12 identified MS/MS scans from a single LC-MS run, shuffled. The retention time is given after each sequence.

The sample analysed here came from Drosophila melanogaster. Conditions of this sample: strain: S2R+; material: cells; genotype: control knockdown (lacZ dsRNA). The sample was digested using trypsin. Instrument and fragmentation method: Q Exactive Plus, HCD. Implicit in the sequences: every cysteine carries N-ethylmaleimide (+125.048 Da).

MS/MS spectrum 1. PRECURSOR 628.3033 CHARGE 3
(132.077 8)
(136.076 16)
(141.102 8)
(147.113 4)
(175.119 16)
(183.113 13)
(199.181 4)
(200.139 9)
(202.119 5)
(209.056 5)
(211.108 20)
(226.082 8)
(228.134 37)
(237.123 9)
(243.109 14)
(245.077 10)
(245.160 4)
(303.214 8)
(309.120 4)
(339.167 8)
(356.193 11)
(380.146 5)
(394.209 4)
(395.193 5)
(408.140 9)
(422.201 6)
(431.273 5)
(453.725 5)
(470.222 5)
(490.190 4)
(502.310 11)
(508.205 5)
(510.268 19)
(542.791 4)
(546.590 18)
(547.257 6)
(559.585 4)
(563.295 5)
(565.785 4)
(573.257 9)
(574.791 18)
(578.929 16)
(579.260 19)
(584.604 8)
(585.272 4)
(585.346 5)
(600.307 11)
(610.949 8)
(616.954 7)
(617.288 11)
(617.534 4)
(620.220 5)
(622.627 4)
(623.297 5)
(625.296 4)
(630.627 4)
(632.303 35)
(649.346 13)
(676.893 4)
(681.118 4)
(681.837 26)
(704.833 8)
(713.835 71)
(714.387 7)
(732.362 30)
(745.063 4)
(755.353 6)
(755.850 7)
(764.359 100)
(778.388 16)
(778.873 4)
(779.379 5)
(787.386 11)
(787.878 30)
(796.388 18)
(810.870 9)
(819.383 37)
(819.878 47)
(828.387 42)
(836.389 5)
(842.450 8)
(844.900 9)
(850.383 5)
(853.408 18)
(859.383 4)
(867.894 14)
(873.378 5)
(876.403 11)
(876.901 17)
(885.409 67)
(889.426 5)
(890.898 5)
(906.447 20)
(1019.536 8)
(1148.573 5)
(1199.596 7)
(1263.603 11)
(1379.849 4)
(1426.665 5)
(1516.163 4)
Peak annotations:
y1: 175.119
y2: 303.214
y3: 431.273
y4: 502.310
y5: 649.346
y6: 778.388
y7: 906.447
y7^2: 453.725
y8: 1019.536
y8^2: 510.268
y9: 1148.573
y9^2: 574.791
y10: 1263.603
y10^2: 632.303
y11: 1426.665
y11^2: 713.835
y12^2: 764.359
y13^2: 828.387
y14^2: 885.409
b2: 228.134
b3: 356.193
y5-CH4SO: 585.346
y6-CH4SO: 714.387
y7-CH4SO: 842.450
y7-NH3: 889.426
y9-CH4SO^2: 542.791
y9-H2O^2: 565.785
y10-CH4SO: 1199.596
y10-CH4SO^2: 600.307
y10-H2O^2: 623.297
y11-CH4SO^2: 681.837
y11-H2O^2: 704.833
y12-CH4SO^2: 732.362
y12-H2O^2: 755.353
y12-NH3^2: 755.850
y13-CH4SO^2: 796.388
y13-H2O^2: 819.383
y13-NH3^2: 819.878
y14-CH4SO^2: 853.408
y14-H2O^2: 876.403
y14-NH3^2: 876.901
b2-NH3: 211.108
b3-NH3: 339.167
a2: 200.139
precursor-NH3^3: 622.627
internal-NQ: 243.109
internal-DE: 245.077
internal-TYD: 380.146
internal-YDE: 408.140
internal-QTYD: 508.205
immonium Y: 136.076
Shortlist:
* INQTYDELQEM[Oxidation]AQKR 99%
Retention time: 85.0 min

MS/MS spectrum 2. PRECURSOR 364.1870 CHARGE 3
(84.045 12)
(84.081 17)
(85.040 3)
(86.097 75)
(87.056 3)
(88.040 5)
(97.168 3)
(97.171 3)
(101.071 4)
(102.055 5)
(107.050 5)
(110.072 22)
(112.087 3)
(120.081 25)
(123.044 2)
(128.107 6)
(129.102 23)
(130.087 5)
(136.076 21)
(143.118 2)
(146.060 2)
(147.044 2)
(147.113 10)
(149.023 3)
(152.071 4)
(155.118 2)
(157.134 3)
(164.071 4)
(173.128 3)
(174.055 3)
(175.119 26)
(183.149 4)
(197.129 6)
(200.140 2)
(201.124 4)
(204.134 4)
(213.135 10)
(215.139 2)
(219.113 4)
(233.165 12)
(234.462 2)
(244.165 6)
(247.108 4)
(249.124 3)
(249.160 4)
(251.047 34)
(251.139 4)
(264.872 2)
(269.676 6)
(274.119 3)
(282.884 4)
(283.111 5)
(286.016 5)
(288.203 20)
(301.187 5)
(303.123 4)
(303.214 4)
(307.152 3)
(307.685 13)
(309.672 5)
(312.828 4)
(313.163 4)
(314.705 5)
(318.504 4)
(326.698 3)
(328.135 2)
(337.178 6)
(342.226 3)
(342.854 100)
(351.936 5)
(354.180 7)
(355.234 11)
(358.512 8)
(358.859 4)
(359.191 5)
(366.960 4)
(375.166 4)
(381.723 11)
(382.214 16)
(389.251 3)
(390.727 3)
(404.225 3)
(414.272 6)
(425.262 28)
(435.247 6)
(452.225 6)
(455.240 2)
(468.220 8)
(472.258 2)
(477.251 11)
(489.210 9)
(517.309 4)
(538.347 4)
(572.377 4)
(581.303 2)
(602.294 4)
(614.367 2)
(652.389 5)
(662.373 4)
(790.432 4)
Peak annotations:
y1: 175.119
y2: 288.203
y3: 425.262
y3^2: 213.135
y4: 538.347
y4^2: 269.676
y5: 652.389
y5^2: 326.698
y6^2: 390.727
y7^2: 472.258
y6-NH3^2: 382.214
b2-CH4SO: 247.108
b3-CH4SO: 375.166
b4-CH4SO: 489.210
b5-CH4SO: 602.294
a2: 283.111
precursor-CH4SO^3: 342.854
precursor-NH3^3: 358.512
immonium Q-NH3: 84.045
immonium L/I: 86.097
immonium N: 87.056
immonium Q: 101.071
immonium H: 110.072
immonium R-NH3: 112.087
immonium Y: 136.076
Shortlist:
* M[Oxidation]YQNIHLR 99%
Retention time: 57.5 min

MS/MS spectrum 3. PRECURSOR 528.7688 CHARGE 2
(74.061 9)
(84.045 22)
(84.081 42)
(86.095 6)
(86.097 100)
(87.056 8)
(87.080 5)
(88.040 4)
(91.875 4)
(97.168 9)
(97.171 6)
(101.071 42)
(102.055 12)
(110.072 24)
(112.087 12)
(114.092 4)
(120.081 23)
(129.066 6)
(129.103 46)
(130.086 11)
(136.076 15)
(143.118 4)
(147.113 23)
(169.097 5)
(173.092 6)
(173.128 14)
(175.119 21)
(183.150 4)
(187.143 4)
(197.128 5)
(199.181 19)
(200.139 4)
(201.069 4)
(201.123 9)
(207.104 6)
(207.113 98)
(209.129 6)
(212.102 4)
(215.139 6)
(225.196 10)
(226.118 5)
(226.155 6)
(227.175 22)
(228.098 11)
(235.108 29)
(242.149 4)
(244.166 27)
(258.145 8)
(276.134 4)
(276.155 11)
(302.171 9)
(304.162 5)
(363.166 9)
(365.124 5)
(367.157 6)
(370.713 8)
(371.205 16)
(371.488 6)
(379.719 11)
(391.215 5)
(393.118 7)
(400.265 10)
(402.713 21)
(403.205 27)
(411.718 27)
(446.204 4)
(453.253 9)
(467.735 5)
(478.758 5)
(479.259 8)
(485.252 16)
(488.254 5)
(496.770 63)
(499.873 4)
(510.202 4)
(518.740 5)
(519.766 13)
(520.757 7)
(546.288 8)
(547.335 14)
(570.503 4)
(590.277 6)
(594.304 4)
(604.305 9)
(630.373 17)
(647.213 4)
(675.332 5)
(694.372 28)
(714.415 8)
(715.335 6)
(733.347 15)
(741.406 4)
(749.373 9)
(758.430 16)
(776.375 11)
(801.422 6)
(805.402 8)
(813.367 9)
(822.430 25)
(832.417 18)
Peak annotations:
y1: 147.113
y2: 244.166
y3: 400.265
y4: 547.335
y5: 694.372
y6: 822.430
y6^2: 411.718
y7^2: 485.252
b2: 235.108
b3: 363.166
b4: 510.202
b6: 813.367
y1-H2O: 129.103
y1-NH3: 130.086
y2-H2O: 226.155
y5-CH4SO: 630.373
y6-CH4SO: 758.430
y6-NH3: 805.402
y6-CH4SO^2: 379.719
y6-NH3^2: 403.205
y7-CH4SO^2: 453.253
b4-CH4SO: 446.204
b6-CH4SO: 749.373
a2: 207.113
precursor-CH4SO^2: 496.770
precursor-H2O^2: 519.766
immonium Q-NH3: 84.045
immonium K-NH3: 84.081
immonium Q: 101.071
immonium R-NH3: 112.087
immonium F: 120.081
Shortlist:
* SFQM[Oxidation]FRPK 99%
Retention time: 63.0 min

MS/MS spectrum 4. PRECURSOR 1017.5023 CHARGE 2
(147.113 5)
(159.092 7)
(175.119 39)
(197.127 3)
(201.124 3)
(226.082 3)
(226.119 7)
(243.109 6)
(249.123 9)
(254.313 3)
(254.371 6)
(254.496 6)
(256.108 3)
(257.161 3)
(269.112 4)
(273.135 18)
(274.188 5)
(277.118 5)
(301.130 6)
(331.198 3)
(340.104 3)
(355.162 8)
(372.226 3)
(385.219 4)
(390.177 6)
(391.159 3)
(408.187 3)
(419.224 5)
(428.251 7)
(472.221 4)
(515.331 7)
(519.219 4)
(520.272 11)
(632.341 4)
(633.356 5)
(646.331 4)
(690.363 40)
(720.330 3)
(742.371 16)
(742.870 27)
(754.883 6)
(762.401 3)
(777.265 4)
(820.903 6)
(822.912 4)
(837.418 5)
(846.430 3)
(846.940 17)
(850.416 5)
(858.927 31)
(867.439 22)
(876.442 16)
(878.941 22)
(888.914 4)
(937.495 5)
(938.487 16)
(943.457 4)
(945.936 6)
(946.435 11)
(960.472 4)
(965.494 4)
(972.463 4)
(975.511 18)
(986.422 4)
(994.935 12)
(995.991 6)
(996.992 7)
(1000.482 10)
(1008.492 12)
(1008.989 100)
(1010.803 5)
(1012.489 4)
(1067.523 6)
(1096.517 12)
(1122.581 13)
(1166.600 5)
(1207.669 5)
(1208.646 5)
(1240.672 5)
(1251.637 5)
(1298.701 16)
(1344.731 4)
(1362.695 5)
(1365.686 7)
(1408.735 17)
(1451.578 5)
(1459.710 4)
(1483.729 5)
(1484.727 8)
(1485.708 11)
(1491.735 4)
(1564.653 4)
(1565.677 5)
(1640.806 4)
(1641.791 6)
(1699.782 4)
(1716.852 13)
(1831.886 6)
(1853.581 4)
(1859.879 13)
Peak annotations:
y1: 175.119
y2: 274.188
y7: 938.487
y8: 1067.523
y9: 1166.600
y11^2: 690.363
y12^2: 754.883
y14^2: 867.439
y15^2: 960.472
b2: 301.130
b9: 1096.517
b15: 1859.879
y2-NH3: 257.161
y3-NH3: 385.219
y5-NH3: 646.331
y11-NH3: 1362.695
y12-NH3: 1491.735
y14-NH3: 1716.852
y14-NH3^2: 858.927
a2: 273.135
a15: 1831.886
precursor-H2O^2: 1008.492
precursor-NH3^2: 1008.989
internal-PQ: 226.119
internal-QN: 243.109
internal-EF-CO: 249.123
internal-EF: 277.118
internal-PQE: 355.162
internal-FQN: 390.177
internal-EFQN: 519.219
immonium W: 159.092
Shortlist:
* NWPQEGRVEFQNFQVR 99%
Retention time: 145.4 min

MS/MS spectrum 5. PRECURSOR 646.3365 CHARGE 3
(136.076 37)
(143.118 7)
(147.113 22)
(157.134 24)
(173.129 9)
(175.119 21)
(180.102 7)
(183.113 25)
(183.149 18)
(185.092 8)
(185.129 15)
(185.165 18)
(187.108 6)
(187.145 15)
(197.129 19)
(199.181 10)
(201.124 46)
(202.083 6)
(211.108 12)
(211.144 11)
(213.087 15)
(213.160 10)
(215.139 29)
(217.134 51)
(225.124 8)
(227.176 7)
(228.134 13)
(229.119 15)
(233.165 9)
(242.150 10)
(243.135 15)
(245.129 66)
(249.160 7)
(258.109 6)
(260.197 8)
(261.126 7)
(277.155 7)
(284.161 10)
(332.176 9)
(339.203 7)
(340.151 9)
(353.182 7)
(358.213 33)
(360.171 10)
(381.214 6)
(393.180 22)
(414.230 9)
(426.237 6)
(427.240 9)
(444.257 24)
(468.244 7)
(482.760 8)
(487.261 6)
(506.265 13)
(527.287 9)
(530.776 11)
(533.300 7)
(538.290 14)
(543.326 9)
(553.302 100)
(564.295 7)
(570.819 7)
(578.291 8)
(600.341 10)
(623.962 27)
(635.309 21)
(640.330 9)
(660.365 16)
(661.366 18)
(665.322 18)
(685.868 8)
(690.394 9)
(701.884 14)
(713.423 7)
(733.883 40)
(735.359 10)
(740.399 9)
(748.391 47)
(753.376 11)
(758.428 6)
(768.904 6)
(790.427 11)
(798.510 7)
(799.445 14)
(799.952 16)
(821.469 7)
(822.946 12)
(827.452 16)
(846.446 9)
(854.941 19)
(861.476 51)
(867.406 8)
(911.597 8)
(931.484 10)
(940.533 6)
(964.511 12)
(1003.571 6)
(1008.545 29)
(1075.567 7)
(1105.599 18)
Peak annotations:
y1: 175.119
y4: 444.257
y5: 543.326
y6: 690.394
y7: 827.452
y7^2: 414.230
y8: 964.511
y8^2: 482.760
y11^2: 660.365
y12^2: 733.883
y13^2: 790.427
y13^3: 527.287
y14^2: 854.941
b2: 229.119
y12-CH4SO^2: 701.884
y13-CH4SO^2: 758.428
y14-CH4SO^2: 822.946
b2-H2O: 211.108
b3-H2O: 340.151
a2: 201.124
precursor-H2O^3: 640.330
Shortlist:
* EVEIM[Oxidation]EIIHHFVPTAR 99%
Retention time: 194.6 min

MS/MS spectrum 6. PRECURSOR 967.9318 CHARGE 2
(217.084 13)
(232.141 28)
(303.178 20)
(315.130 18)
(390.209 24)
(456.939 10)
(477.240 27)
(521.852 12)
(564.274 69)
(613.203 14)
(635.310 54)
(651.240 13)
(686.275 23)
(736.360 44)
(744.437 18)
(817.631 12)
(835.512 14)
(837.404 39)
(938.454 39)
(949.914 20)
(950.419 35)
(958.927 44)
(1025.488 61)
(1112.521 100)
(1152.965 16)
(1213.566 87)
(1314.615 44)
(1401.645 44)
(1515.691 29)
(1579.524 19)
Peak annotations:
y2: 232.141
y3: 303.178
y4: 390.209
y5: 477.240
y6: 564.274
y7: 635.310
y8: 736.360
y9: 837.404
y10: 938.454
y11: 1025.488
y12: 1112.521
y13: 1213.566
y14: 1314.615
y15: 1401.645
y16: 1515.691
b4-H2O: 315.130
precursor-H2O^2: 958.927
Shortlist:
* TGSSSNSTTSSTTTASSSAGR 99%
Retention time: 19.4 min

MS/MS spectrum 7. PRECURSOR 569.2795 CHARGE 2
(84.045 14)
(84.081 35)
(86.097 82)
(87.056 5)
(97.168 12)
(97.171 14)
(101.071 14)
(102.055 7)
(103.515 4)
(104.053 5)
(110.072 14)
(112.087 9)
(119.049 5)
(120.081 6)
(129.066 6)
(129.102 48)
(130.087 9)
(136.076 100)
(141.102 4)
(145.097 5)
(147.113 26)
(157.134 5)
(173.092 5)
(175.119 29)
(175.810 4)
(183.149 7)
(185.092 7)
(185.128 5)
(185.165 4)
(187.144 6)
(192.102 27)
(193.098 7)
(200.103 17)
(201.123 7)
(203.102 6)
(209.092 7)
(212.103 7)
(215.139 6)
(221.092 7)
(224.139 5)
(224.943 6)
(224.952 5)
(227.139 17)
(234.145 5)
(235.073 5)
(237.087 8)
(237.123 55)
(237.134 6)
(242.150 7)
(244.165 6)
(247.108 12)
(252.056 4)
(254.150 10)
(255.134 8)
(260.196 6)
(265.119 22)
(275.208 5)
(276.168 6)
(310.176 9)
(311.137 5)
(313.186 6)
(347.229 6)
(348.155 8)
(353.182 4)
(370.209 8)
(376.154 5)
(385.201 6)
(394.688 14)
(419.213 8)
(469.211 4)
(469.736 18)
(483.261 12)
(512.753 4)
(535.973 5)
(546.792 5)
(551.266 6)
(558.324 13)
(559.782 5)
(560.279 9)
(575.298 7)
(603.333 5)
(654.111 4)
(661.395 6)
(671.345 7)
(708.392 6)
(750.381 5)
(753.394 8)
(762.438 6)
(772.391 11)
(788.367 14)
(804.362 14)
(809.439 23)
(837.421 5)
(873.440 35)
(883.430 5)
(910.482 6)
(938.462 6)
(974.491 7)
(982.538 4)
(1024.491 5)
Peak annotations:
y1: 147.113
y2: 310.176
y5: 671.345
y6: 772.391
y7: 873.440
y8: 974.491
b2: 265.119
y1-H2O: 129.102
y1-NH3: 130.087
y6-CH4SO: 708.392
y7-CH4SO: 809.439
b2-H2O: 247.108
b3-H2O: 348.155
a2: 237.123
precursor-H2O^2: 560.279
immonium K-NH3: 84.081
immonium L/I: 86.097
immonium M: 104.053
immonium Y: 136.076
Shortlist:
* YTTTTM[Oxidation]IYK 99%
Retention time: 64.9 min

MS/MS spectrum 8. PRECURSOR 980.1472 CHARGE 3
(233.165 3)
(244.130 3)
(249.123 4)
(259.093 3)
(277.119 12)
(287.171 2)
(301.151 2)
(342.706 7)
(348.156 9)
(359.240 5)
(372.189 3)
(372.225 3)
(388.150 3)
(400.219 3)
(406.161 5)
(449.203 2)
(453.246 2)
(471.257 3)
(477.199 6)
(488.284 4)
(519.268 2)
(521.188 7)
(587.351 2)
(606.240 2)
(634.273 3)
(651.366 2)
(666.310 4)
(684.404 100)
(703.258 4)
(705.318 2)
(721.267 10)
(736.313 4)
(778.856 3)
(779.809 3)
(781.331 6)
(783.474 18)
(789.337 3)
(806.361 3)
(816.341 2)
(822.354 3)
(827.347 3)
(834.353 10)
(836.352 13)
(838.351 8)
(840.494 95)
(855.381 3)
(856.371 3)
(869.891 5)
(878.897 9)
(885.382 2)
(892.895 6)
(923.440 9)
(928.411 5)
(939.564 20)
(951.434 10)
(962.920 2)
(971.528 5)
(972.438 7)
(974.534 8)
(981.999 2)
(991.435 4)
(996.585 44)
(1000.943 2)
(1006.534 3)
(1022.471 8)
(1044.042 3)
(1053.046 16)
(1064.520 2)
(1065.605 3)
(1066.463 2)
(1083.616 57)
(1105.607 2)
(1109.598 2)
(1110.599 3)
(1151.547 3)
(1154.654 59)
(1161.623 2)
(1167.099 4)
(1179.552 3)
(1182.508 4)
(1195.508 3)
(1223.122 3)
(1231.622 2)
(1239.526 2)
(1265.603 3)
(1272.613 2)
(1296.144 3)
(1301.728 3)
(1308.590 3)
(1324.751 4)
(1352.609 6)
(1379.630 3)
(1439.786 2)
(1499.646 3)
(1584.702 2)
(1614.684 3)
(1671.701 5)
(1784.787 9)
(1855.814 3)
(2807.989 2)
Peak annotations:
y3: 359.240
y4: 488.284
y5: 587.351
y6: 684.404
y6^2: 342.706
y7: 783.474
y8: 840.494
y9: 939.564
y10: 996.585
y11: 1083.616
y12: 1154.654
y14: 1324.751
y15: 1439.786
y21^2: 1053.046
y22^2: 1109.598
y23^2: 1167.099
y24^2: 1231.622
y25^2: 1296.144
b3: 348.156
b4: 477.199
b5: 606.240
b6: 721.267
b7: 834.353
b10: 1182.508
b11: 1239.526
b12: 1352.609
b13: 1499.646
b14: 1614.684
b15: 1671.701
b15^2: 836.352
b16: 1784.787
b16^2: 892.895
b17: 1855.814
b17^2: 928.411
y4-NH3: 471.257
y11-H2O: 1065.605
y21-H2O^2: 1044.042
b6-H2O: 703.258
b7-H2O: 816.341
b15-H2O^2: 827.347
b18-H2O^2: 962.920
b19-H2O^2: 991.435
a4: 449.203
a7: 806.361
internal-SGV: 244.130
internal-EF-CO: 249.123
internal-EE: 259.093
internal-EF: 277.119
internal-SGVG: 301.151
internal-EFE-H2O: 388.150
internal-EFE: 406.161
internal-PHNGL: 519.268
internal-FEED: 521.188
Shortlist:
* AEFEEDLPHNGLM[Oxidation]DGIASGVGVPVEALR 99%
Retention time: 189.2 min

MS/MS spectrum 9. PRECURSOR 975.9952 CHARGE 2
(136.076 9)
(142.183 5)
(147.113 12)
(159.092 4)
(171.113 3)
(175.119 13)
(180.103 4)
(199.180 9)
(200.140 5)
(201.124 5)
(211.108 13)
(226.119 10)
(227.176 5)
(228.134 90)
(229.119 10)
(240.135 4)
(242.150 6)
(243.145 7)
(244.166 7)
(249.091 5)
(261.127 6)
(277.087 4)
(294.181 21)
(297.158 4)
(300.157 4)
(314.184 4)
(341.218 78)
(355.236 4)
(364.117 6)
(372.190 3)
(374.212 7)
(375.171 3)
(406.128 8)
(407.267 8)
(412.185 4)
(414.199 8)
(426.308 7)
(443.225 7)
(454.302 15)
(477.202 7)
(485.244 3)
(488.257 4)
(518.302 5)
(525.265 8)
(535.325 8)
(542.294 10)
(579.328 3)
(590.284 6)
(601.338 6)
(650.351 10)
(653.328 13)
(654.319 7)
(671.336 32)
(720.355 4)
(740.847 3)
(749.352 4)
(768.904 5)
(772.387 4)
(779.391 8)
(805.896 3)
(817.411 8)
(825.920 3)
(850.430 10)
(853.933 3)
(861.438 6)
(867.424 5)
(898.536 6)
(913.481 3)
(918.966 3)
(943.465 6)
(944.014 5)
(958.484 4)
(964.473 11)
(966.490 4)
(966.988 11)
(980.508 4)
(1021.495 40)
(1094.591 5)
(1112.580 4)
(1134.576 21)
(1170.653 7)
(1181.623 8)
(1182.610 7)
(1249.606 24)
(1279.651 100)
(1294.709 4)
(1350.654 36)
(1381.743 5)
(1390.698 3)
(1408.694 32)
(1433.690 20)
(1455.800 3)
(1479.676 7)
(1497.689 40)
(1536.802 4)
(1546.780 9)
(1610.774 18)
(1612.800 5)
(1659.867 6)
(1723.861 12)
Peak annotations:
y1: 147.113
y2: 294.181
y3: 407.267
y4: 535.325
y5: 650.351
y6: 779.391
y7: 850.430
y8: 964.473
y9: 1021.495
y10: 1134.576
y11: 1249.606
y12: 1350.654
y13: 1497.689
y13^2: 749.352
y14: 1610.774
y14^2: 805.896
y15: 1723.861
b2: 228.134
b3: 341.218
b4: 454.302
b5: 601.338
b7: 817.411
y4-NH3: 518.302
y13-CH4SO: 1433.690
y13-H2O: 1479.676
y14-CH4SO: 1546.780
y15-CH4SO: 1659.867
b2-NH3: 211.108
a2: 200.140
a4: 426.308
precursor-H2O^2: 966.988
internal-LG: 171.113
internal-LI-CO: 199.180
internal-LI: 227.176
internal-QL: 242.150
internal-M[Oxidation]T: 249.091
internal-IM[Oxidation]: 261.127
internal-QLI: 355.236
internal-M[Oxidation]TD: 364.117
internal-LIM[Oxidation]: 374.212
internal-IM[Oxidation]TD: 477.202
Shortlist:
* VQLIM[Oxidation]TDLGNAEDQIFK 99%
Likely also present: IDANKEPTTLFCFAVR, charge 2, m/z 975.49; its peaks: y1 175.119, b2 229.119, b3 300.157, b4 414.199, b5 542.294, b6 671.336, y5 720.355, y6 867.424, y7 980.508, y10 1279.651, y11 1408.694
Retention time: 187.6 min

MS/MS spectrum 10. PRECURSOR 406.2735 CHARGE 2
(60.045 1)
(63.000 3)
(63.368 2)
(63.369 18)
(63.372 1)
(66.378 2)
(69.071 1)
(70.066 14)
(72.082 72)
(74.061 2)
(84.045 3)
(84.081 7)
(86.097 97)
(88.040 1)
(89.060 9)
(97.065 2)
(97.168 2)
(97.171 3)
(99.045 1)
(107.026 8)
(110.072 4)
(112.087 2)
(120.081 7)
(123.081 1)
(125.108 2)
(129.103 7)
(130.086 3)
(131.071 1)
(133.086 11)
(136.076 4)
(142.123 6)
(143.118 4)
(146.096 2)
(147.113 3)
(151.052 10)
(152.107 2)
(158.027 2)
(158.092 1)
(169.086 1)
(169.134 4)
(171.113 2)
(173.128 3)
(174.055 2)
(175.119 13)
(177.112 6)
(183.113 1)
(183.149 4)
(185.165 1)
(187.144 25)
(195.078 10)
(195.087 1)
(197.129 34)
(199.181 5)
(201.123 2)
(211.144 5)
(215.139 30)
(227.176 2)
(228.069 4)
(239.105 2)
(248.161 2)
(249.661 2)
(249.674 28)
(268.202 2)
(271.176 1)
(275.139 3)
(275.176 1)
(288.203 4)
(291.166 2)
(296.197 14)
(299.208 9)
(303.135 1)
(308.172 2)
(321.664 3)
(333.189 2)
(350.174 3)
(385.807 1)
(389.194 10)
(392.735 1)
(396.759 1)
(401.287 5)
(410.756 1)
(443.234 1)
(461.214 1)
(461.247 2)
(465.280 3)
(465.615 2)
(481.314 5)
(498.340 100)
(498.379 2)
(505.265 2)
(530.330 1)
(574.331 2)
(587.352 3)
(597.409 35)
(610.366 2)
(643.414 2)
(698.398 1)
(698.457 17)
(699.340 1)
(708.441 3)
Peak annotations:
y1: 175.119
y2: 288.203
y3: 401.287
y4: 498.340
y4^2: 249.674
y5: 597.409
y5^2: 299.208
y6: 698.457
b2: 215.139
y1-NH3: 158.092
y2-NH3: 271.176
y4-NH3: 481.314
b2-H2O: 197.129
b3-H2O: 296.197
a2: 187.144
internal-TV-CO: 173.128
internal-TV-H2O: 183.113
internal-PL-CO: 183.149
internal-LI-CO: 199.181
internal-TV: 201.123
internal-PL: 211.144
internal-LI: 227.176
immonium P: 70.066
immonium V: 72.082
immonium T: 74.061
immonium L/I: 86.097
immonium R-NH3: 112.087
Shortlist:
* LTVPLIR 98%
Retention time: 128.4 min

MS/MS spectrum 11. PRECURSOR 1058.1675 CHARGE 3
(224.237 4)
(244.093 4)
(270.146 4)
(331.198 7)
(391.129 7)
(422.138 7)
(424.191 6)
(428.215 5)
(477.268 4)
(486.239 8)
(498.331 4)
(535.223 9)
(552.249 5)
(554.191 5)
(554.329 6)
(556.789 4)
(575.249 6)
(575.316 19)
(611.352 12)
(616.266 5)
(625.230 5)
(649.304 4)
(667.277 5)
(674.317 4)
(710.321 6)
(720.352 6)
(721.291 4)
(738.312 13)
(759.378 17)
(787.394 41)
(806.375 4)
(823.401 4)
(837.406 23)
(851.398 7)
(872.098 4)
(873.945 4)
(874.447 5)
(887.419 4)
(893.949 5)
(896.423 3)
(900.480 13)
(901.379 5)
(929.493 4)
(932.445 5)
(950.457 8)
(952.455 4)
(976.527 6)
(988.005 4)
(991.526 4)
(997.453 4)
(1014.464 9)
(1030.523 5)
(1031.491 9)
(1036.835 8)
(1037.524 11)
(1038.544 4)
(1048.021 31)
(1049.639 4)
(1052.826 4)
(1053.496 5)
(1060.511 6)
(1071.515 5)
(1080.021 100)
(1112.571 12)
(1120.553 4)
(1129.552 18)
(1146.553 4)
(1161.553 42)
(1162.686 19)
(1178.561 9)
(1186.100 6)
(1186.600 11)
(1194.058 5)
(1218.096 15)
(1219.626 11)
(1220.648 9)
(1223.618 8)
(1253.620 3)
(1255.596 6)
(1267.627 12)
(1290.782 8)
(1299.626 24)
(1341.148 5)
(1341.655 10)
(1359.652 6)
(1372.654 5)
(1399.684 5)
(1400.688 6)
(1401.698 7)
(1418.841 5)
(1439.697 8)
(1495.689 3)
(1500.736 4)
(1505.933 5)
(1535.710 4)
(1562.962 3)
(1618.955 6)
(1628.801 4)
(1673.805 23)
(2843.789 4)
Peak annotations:
y5: 575.316
y7: 787.394
y8: 900.480
y10: 1223.618
y12: 1439.697
y12^2: 720.352
y14: 1673.805
y14^2: 837.406
y15^2: 893.949
y17^2: 1031.491
y18^2: 1080.021
y19^2: 1161.553
y20^2: 1218.096
y21^2: 1299.626
b4: 428.215
b5: 575.249
b6: 738.312
b7: 851.398
b8: 1014.464
y18-CH4SO^2: 1048.021
y18-NH3^2: 1071.515
y19-CH4SO^2: 1129.552
y20-CH4SO^2: 1186.100
y21-CH4SO^2: 1267.627
b6-CH4SO: 674.317
b6-NH3: 721.291
b8-CH4SO: 950.457
a6: 710.321
a7: 823.401
precursor-CH4SO^3: 1036.835
internal-DQ: 244.093
internal-DQM[Oxidation]: 391.129
internal-M[Oxidation]YL: 424.191
internal-PM[Oxidation]QL: 486.239
internal-QM[Oxidation]YL: 552.249
internal-DQM[Oxidation]Y: 554.191
y20-CH4SO^2 iso1: 1186.600
Shortlist:
* LADQM[Oxidation]YLYPM[Oxidation]QLPHSEWHLPDLSAER 99%
Likely also present: LLSALSLQKPVLLEGPPGVGK, charge 2, m/z 1058.64; its peaks: b5 498.331, y6 554.329, y7 611.352, y12 1162.686, y13 1290.782, y14 1418.841, b14 1505.933, b15 1562.962, y16 1618.955
Retention time: 186.1 min

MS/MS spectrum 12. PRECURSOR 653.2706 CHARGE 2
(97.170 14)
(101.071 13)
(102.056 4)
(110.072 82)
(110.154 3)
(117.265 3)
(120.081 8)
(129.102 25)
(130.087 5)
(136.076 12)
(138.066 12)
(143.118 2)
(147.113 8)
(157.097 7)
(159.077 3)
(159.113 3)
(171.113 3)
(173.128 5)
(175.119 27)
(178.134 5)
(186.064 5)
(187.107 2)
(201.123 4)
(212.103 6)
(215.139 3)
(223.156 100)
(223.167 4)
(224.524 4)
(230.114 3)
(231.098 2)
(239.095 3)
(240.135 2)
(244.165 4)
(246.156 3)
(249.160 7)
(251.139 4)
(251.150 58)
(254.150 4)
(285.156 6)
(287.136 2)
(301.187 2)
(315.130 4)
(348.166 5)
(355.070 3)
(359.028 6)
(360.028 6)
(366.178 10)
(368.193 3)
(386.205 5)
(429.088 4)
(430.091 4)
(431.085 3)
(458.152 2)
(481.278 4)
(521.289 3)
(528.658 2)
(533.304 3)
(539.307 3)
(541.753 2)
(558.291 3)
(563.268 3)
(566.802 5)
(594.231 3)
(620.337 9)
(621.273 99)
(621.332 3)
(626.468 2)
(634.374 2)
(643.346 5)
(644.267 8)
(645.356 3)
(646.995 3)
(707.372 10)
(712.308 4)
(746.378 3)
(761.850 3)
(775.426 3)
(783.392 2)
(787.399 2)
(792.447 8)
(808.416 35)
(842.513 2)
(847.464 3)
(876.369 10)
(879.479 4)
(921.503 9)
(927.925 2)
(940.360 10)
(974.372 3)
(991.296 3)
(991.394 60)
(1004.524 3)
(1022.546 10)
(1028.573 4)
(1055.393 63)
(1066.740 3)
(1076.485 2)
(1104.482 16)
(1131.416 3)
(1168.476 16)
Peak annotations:
y1: 175.119
y6: 712.308
y7: 940.360
y8: 1055.393
y9: 1168.476
b2: 251.150
b3: 366.178
b4: 594.231
b9: 1131.416
y2-NH3: 287.136
y7-CH4SO: 876.369
y8-CH4SO: 991.394
y9-CH4SO: 1104.482
b3-H2O: 348.166
a2: 223.156
precursor-CH4SO^2: 621.273
precursor-H2O^2: 644.267
immonium E: 102.056
immonium H: 110.072
immonium F: 120.081
Shortlist:
* HIDCGM[Oxidation]GFER 99%
Likely also present: GVQTLTSSSSLAR, charge 2, m/z 653.85; its peaks: b2 157.097, y2 246.156, b3 285.156, b4 386.205, y5 533.304, y6 620.337, y7 707.372, y8 808.416, y9 921.503, y10 1022.546
Retention time: 82.7 min